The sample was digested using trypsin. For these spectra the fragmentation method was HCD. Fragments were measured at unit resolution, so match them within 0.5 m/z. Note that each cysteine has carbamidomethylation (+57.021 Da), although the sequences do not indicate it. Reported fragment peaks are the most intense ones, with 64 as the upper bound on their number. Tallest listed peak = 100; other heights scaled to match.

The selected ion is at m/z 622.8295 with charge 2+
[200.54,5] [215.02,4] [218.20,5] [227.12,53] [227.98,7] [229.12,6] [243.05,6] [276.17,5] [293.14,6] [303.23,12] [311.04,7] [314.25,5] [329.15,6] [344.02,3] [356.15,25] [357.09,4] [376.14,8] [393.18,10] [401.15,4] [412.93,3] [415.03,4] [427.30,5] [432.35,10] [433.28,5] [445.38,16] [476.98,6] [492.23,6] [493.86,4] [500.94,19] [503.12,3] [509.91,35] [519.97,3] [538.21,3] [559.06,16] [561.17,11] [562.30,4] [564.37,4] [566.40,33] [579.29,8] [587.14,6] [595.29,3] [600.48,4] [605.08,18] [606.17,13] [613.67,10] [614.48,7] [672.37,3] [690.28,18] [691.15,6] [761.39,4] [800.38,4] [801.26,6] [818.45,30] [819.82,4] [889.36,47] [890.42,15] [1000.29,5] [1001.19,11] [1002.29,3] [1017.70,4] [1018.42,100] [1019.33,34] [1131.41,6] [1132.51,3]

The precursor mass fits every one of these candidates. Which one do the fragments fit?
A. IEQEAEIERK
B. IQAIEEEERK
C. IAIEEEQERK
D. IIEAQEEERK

D.

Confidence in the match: 0.99
Ion assignments: 227.12 is b2 | 303.23 is y2 | 356.15 is b3 | 357.09 is b3 isotope | 427.30 is b4 | 432.35 is y3 | 445.38 is y7^2+ | 509.91 is y8^2+ | 538.21 is b5-NH3 | 561.17 is y4 | 562.30 is y4 isotope | 566.40 is y9^2+ | 613.67 is precursor-H2O^2+ | 672.37 is y5-H2O | 690.28 is y5 | 691.15 is y5 isotope | 800.38 is y6-H2O | 801.26 is y6-NH3 | 818.45 is y6 | 889.36 is y7 | 890.42 is y7 isotope | 1018.42 is y8 | 1019.33 is y8 isotope